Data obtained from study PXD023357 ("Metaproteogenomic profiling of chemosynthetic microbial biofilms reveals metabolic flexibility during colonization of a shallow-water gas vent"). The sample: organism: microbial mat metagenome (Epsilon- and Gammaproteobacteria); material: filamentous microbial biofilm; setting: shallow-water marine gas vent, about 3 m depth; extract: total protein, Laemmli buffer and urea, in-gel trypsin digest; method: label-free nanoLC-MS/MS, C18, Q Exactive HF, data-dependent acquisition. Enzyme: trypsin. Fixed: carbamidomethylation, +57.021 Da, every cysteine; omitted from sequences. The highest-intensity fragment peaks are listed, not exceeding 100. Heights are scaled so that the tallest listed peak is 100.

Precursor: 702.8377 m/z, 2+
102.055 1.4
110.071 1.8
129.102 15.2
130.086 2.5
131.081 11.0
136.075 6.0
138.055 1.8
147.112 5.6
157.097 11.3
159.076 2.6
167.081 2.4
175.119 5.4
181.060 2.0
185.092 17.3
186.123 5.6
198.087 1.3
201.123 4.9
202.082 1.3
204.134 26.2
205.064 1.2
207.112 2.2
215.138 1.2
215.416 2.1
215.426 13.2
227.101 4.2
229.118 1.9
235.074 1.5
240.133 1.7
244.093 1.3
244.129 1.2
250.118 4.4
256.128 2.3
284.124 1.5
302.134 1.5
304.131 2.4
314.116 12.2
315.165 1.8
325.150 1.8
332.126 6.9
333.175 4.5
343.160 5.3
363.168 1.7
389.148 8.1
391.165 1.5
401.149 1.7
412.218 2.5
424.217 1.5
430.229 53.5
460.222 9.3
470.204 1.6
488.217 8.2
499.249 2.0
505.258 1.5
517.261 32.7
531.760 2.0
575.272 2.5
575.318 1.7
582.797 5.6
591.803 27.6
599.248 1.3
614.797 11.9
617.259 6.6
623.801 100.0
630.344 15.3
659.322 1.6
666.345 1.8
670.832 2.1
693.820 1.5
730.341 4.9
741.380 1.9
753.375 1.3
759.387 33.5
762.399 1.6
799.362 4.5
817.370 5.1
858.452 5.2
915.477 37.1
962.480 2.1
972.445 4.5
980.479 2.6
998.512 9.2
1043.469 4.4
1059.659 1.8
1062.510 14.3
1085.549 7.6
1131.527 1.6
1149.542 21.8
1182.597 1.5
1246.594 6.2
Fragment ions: 147.112 y1 +K, 204.134 y2 +G, 333.175 y3 +E, 430.229 y4 +P, 517.261 y5 +S, 630.344 y6 +L, 759.387 y7 +E, 858.452 y8 +V, 915.477 y9 +G, 1062.510 y10 +M[Oxidation], 531.760 y10++, 1149.542 y11 +S, 575.272 y11++, 1246.594 y12 +P, 623.801 y12++, 659.322 y13++ +A, 159.076 b2 +SA, 256.128 b3 +P, 343.160 b4 +S, 129.102 y1-H2O, 130.086 y1-NH3, 186.123 y2-H2O, 315.165 y3-H2O, 412.218 y4-H2O, 499.249 y5-H2O, 741.380 y7-H2O, 998.512 y10-CH4SO, 1085.549 y11-CH4SO, 1131.527 y11-H2O, 1182.597 y12-CH4SO, 591.803 y12-CH4SO++, 614.797 y12-H2O++, 325.150 b4-H2O, 131.081 a2, 670.832 p-CH4SO++, 157.097 internal GV, 167.081 internal PS-H2O, 185.092 internal PS, 201.123 internal LS, 205.064 internal M[Oxidation]G, 227.101 internal PE, 229.118 internal VE, 235.074 internal SM[Oxidation], 284.124 internal PEG, 304.131 internal M[Oxidation]GV, 314.116 internal PSM[Oxidation]-H2O, 332.126 internal PSM[Oxidation], 389.148 internal PSM[Oxidation]G, 391.165 internal SM[Oxidation]GV, 488.217 internal PSM[Oxidation]GV, 617.259 internal PSM[Oxidation]GVE, 102.055 immonium E
Peptide: SAPSM[Oxidation]GVELSPEGK [99%]
Modified residues: oxidation on M5; Molecular formula: C58H97N15O23S; Monoisotopic mass: 1403.6602 Da; Measured neutral mass: 1403.661 Da; Residues the ladder does not order: none